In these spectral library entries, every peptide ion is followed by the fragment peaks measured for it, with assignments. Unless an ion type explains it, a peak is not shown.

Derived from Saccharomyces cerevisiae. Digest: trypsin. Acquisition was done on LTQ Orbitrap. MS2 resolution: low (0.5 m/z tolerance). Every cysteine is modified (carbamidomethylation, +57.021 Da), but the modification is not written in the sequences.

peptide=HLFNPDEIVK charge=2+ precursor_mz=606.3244
223.1	92	a2
251.1	260	b2
380.2	157	b3-H2O
488.3	135	y4
512.2	77	b4
585.4	165	y5-H2O
592.1	272	b5-NH3
597.1	800	parent-H2O(2+)
700.4	155	y6
724.4	89	b6
814.4	223	y7
815.4	36	y7 iso1
853.5	90	b7
961.4	999	y8
962.6	128	y8 iso1
966.4	105	b8
1065.6	69	b9
1074.5	164	y9
Est. probability: 99%

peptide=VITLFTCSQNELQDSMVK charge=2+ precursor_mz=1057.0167
464.4	248	y4
579.5	397	y5
675.6	130	b6
707.5	488	y6
817.5	334	b7-H2O
820.5	557	y7
891.4	293	y15-H2O(2+)
900.6	286	y15(2+)
949.5	376	y8
951.1	522	y16(2+)
1164.7	219	b10
1278.7	783	y11
1293.7	395	b11
1406.7	386	b12
1438.6	780	y12
1534.7	388	b13
1535.8	144	b13 iso1
1539.7	999	y13
1649.8	317	b14
1686.9	232	y14
1736.9	184	b15
1867.9	158	b16
Est. probability: 99%